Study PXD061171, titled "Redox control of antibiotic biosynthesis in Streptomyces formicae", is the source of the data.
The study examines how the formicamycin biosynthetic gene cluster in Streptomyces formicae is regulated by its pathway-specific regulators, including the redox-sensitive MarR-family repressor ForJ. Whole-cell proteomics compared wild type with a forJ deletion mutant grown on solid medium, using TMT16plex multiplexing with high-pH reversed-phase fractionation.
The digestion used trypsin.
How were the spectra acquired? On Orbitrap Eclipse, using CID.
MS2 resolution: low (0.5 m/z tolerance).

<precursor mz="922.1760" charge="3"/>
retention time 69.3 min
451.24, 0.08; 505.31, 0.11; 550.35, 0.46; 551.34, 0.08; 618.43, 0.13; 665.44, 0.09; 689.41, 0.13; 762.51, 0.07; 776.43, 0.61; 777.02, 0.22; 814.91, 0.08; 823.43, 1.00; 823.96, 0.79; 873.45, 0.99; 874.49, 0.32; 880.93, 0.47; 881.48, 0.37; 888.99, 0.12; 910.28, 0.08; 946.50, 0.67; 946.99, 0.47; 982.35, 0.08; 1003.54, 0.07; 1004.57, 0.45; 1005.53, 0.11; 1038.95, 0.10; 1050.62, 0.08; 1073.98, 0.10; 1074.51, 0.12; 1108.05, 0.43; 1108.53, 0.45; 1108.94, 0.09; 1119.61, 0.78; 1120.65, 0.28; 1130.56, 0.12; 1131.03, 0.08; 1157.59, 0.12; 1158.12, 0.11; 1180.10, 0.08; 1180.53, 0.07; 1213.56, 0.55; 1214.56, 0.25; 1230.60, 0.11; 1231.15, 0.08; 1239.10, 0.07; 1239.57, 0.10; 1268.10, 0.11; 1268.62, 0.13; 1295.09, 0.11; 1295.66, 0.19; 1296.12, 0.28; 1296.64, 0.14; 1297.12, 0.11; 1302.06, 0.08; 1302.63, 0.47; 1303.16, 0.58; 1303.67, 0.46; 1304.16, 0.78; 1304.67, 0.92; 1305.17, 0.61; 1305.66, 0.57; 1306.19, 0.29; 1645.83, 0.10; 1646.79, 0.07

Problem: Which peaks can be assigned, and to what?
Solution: 451.24 y3+; 505.31 b2+; 550.35 y4+; 551.34 y4+ isotope; 618.43 b3+; 665.44 y5+; 689.41 b4+; 776.43 b5+ or b9++; 814.91 y11-NH3++ or y11-H2O++; 823.43 y11++; 873.45 y7+; 874.49 y7+ isotope; 880.93 y12++; 888.99 b11++; 946.50 b12++; 982.35 b13++; 1004.57 b7+; 1005.53 b7+ isotope; 1038.95 y15++; 1050.62 b14++; 1074.51 y16++; 1108.53 b15++; 1119.61 b8+; 1120.65 b8+ isotope; 1130.56 y17++; 1157.59 b16++; 1180.10 y18++; 1213.56 y10+; 1214.56 y10+ isotope; 1230.60 b17-NH3++ or b17-H2O++; 1239.57 b17++; 1296.12 b18++; 1645.83 y11+; 1646.79 y11+ isotope

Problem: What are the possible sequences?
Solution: [TMTpro]-TVIASLDDK[TMTpro]PQDAHDVYLR
Certainty: 99%
Other candidates: none in contention

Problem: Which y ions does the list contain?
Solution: y3, y4, y5, y7, y10, y11, y12, y15, y16, y17 and y18.

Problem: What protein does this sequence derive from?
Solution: 2,3,4,5-tetrahydropyridine-2,6-dicarboxylate N-succinyltransferase (dapD, A0A291Q5Z2), residues 80 to 98.